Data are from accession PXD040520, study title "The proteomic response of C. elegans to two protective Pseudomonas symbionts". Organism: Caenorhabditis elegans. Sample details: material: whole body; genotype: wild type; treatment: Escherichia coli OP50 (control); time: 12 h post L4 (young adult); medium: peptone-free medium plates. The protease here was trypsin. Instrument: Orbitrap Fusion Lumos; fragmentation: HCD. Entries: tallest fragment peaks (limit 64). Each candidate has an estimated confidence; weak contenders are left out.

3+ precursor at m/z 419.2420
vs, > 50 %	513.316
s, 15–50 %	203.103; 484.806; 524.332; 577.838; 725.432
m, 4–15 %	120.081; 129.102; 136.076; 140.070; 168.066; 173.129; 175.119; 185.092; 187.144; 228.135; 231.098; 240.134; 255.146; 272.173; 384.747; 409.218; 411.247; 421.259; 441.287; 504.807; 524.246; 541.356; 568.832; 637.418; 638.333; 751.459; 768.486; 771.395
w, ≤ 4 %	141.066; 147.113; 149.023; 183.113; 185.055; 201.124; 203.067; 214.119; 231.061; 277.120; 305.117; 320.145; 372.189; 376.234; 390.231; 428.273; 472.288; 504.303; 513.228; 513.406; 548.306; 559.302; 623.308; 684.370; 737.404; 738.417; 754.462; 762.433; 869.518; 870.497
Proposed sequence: TEGSLNIIRPR, 99%
Monoisotopic mass: 1254.7044 Da
Mass error: -0.2 ppm
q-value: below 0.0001
Protein match: Muscle M-line assembly protein unc-89 (unc-89, O01761)
Species: Caenorhabditis elegans
Precursor neutral mass: 1254.704 Da
Stretches of unproven order: N6-I7
Assignments: 173.129: internal SL-CO, 175.119: y1, 183.113: internal SL-H2O, 201.124: internal SL, 203.103: a2, 228.135: internal LN, 231.098: b2, 255.146: y2-NH3, 272.173: y2, 372.189: internal GSLN, 376.234: y6-NH3++, 384.747: y6++, 411.247: y3-NH3, 428.273: y3, 441.287: y7++, 484.806: y8++, 504.807: y9-NH3++, 513.316: y9++, 524.332: y4-NH3, 541.356: y4, 568.832: y10-H2O++, 577.838: y10++, 637.418: y5-NH3, 751.459: y6-NH3, 768.486: y6